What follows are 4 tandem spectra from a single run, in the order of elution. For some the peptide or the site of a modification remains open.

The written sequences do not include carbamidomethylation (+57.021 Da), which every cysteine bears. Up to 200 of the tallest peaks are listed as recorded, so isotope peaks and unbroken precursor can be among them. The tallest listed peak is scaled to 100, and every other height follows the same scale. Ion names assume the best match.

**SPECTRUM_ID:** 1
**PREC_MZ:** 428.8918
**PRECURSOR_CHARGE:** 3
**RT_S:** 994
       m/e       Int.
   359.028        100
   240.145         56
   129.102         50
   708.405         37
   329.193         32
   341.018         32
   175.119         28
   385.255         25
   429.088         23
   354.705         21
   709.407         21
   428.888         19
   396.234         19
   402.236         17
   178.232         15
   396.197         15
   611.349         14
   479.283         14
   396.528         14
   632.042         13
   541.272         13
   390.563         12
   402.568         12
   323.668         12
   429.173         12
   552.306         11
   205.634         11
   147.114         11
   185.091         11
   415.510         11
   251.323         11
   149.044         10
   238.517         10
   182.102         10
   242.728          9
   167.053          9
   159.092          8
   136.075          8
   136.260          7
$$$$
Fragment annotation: 175.119 = y1 +R; 385.255 = y3 +PL; 611.349 = y5 +PE; 708.405 = y6 +P; 354.705 = y6++; 205.634 = b3++ +RPR; 479.283 = b4-H3PO4; 240.145 = b4-H3PO4++; 396.234 = parent-H3PO4+++; 428.888 = parent+++; 709.407 = y6 isotope
Candidates, best first:
1) RPRS(ph)PPEPLR (0.85)
2) another sequence or form (0.15)
Bonds covered: 5 of 9
Precursor neutral mass: 1283.654 Da
Order not fixed by the main ion series: R1-R3, P6-E7, P8-L9

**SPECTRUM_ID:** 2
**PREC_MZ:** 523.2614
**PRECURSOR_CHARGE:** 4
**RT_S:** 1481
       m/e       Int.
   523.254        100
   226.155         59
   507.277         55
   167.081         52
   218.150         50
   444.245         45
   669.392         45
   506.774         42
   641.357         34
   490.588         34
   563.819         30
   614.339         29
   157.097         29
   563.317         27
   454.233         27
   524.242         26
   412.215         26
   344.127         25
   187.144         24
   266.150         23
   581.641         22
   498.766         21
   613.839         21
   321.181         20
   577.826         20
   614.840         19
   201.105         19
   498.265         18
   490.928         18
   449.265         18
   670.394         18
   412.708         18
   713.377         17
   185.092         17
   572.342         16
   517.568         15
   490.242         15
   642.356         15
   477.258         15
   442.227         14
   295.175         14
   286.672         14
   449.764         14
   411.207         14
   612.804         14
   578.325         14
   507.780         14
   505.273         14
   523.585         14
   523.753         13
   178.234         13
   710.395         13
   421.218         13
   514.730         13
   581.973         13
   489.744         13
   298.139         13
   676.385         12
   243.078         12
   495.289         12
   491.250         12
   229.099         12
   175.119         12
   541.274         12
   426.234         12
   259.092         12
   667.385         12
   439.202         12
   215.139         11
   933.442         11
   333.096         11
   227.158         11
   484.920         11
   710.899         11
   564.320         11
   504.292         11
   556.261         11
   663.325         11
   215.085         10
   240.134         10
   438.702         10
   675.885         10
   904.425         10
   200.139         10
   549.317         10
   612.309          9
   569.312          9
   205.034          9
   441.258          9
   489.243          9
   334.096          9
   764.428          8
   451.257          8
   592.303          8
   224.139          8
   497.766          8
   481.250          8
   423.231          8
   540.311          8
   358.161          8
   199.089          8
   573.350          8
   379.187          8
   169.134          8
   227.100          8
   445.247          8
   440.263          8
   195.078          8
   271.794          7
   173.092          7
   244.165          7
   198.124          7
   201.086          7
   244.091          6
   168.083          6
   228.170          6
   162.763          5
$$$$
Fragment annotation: no ion series assigned
Candidates, best first: no reliable match
Precursor neutral mass: 2089.016 Da

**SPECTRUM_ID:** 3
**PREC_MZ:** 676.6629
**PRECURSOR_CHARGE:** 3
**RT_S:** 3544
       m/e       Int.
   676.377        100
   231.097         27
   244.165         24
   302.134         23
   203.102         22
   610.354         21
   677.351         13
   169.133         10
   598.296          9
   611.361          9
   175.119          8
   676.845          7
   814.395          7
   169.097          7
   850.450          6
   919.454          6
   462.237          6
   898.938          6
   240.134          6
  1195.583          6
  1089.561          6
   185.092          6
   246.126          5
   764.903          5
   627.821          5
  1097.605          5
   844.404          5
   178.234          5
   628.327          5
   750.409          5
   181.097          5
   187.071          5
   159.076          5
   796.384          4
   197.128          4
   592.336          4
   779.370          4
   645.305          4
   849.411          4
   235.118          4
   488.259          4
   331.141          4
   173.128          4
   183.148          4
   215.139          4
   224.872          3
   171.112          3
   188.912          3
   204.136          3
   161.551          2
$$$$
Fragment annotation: no ion series assigned
Candidates, best first: unidentified
Precursor neutral mass: 2026.967 Da

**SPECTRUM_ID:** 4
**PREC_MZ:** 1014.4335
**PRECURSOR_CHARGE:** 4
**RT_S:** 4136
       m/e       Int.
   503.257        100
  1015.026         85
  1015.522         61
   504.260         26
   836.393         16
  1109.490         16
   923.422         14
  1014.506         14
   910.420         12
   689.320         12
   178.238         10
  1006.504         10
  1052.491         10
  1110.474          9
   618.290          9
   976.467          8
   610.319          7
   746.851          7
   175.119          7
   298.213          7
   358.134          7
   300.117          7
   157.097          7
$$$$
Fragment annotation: 175.119 = y1 +R; 503.257 = y5; 618.290 = y6 +D; 689.320 = y7 +A; 836.393 = y8 +F; 923.422 = y9 +S; 1109.490 = y11 +GE; 300.117 = b3 +SPD; 157.097 = a2; 504.260 = y5 isotope
Candidates, best first:
1) SPDPEMVPRGS(ph)PVRHS(ph)PPELSQEEFGESFADPGSSR (0.35)
2) SPDPEMVPRGS(ph)PVRHSPPELS(ph)QEEFGESFADPGSSR (0.05)
3) S(ph)PDPEMVPRGSPVRHS(ph)PPELSQEEFGESFADPGSSR (0.05)
4) SPDPEMVPRGSPVRHS(ph)PPELS(ph)QEEFGESFADPGSSR (0.05)
5) another sequence or form (0.50)
Too few site-determining ions to place the modification firmly.
Precursor neutral mass: 4053.705 Da

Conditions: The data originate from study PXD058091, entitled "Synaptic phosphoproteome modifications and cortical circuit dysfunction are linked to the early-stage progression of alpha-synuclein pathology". In terms of species, the sample is from Mus musculus. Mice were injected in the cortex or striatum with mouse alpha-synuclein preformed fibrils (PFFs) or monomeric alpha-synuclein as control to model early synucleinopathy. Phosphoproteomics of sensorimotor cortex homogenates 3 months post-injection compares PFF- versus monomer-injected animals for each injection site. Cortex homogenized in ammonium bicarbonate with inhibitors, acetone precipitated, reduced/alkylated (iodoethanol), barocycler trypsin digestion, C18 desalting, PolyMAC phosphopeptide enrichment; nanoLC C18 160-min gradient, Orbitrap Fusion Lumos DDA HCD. The sample: strain: C57; material: sensorimotor cortex homogenate; treatment: alpha-synuclein preformed fibrils; time: 3 months post-injection; extract: phosphopeptide enrichment (PolyMAC). Enzymatic digestion was performed using trypsin. Acquisition: HCD on Orbitrap Fusion Lumos.